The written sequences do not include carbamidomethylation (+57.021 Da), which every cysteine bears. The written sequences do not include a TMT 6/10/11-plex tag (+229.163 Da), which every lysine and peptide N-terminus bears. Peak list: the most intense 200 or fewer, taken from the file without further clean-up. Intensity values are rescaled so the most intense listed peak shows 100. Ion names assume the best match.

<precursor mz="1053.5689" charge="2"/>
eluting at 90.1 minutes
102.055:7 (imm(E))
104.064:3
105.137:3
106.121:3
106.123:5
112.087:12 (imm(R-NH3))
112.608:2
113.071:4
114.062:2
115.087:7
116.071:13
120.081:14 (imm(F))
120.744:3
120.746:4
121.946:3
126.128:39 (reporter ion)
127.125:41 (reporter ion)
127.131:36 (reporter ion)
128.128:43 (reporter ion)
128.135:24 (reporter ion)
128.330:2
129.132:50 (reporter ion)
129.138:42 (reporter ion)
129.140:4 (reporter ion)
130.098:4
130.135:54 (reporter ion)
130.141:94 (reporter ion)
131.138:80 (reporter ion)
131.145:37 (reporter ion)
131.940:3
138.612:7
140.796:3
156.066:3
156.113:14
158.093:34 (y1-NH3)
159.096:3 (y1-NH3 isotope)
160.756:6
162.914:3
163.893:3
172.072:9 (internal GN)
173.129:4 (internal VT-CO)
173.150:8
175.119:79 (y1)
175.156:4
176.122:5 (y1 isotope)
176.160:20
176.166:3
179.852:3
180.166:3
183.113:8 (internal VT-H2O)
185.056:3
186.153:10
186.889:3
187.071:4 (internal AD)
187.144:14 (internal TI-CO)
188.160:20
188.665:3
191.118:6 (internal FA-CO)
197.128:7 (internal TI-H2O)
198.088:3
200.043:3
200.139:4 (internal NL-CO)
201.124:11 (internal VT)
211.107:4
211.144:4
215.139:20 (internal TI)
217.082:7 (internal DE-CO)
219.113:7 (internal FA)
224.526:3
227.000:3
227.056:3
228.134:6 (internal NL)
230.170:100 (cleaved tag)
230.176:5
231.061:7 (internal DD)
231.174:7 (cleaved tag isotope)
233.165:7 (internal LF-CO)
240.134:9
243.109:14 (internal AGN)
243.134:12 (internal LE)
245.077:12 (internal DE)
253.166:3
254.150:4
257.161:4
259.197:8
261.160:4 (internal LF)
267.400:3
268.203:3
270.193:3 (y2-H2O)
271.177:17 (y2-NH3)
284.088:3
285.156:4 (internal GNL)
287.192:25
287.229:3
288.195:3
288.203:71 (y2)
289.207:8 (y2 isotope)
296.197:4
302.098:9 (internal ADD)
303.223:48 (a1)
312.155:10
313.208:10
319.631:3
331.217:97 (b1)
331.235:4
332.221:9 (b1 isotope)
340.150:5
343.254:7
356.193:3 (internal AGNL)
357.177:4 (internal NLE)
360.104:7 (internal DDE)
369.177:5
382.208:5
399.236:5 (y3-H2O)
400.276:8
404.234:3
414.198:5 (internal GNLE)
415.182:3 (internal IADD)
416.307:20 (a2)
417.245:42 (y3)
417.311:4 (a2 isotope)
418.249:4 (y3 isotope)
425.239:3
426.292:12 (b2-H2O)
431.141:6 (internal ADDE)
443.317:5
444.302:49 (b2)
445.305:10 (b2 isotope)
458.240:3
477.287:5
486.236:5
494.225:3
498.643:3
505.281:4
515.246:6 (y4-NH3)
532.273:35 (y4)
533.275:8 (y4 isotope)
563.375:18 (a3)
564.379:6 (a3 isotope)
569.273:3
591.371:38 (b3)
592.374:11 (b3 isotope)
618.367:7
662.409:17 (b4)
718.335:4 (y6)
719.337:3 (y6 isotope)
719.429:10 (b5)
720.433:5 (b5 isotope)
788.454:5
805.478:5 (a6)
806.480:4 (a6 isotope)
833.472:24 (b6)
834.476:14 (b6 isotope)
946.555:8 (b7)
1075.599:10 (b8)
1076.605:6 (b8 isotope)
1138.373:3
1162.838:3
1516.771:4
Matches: {"TLFAGNLEVTIADDELR": "secure"}
Mods: only the fixed ones
Elemental formula: C90[13C]4H153N22[15N]O31
Intensity explained: 81%
Backbone bonds with an ion: 13 of 16
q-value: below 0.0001
Protein: RNA-binding protein spenito (nito, Q7KMJ6)
Taxon: Drosophila melanogaster
Measured neutral mass: 2105.123 Da
Order not shown by the fragments: V9-I11, A12-D13

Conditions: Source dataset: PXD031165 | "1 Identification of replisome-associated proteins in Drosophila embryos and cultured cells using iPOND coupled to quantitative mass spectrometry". The sample originates from Drosophila melanogaster. Sample conditions: material: whole embryos; time: 3-5 h after egg laying (post-MZT); extract: iPOND streptavidin pull-down of EdU-labelled nascent chromatin; multiplexed conditions: EdU pulse and thymidine chase replicates. Proteolytic enzyme: trypsin. Fragmentation = HCD.